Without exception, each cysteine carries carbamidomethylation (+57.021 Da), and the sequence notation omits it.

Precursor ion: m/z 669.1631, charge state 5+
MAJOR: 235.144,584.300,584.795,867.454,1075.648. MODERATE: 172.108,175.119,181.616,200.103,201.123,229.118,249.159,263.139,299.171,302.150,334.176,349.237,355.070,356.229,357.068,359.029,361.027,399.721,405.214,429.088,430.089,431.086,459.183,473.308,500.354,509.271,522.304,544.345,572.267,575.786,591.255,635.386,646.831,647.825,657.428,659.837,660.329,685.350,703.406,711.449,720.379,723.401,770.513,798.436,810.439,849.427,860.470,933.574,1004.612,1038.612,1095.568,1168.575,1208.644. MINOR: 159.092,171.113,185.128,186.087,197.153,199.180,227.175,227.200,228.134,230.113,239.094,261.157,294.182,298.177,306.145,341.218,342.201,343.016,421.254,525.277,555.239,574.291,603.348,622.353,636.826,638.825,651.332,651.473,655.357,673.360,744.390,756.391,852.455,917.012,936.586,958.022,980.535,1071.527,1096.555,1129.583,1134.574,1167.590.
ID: VQHSNAKNAVLFEAINLIIHSDSEPNLLVR (90%)
Calculated monoisotopic mass: 3340.7892 Da; Error: -3.0 ppm; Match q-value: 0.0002; Observed mass: 3340.779 Da
Fragment ions: y1 (175.119) | b2 (228.134) | y6++ (356.229) | y4 (500.354) | b10++ (525.277) | b12++ (655.357) | y6 (711.449) | y15++ (860.470) | y16++ (917.012) | y10 (1129.583)
Probably mixed in: YVAAYLLAVLGGK/2 at m/z 669.40, with y3 (261.157) | b2 (263.139) | b3 (334.176) | b4 (405.214) | y5 (473.308) | y6 (544.345) | y7 (657.428) | y8 (770.513) | y9 (933.574) | y10 (1004.612) | y11 (1075.648)

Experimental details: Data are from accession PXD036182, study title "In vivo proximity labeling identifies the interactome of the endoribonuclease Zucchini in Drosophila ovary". The material is from Drosophila melanogaster. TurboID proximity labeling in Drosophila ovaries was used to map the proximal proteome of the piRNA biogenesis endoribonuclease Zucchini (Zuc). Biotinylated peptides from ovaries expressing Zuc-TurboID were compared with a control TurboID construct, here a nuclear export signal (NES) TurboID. Sample conditions: material: ovary; genotype: transgenic Zucchini-TurboID; treatment: bait: Zucchini-TurboID; extract: streptavidin-enriched biotinylated peptides. Enzymatic digestion was performed using trypsin. The instrument in this experiment was Orbitrap Eclipse; ions were fragmented by HCD.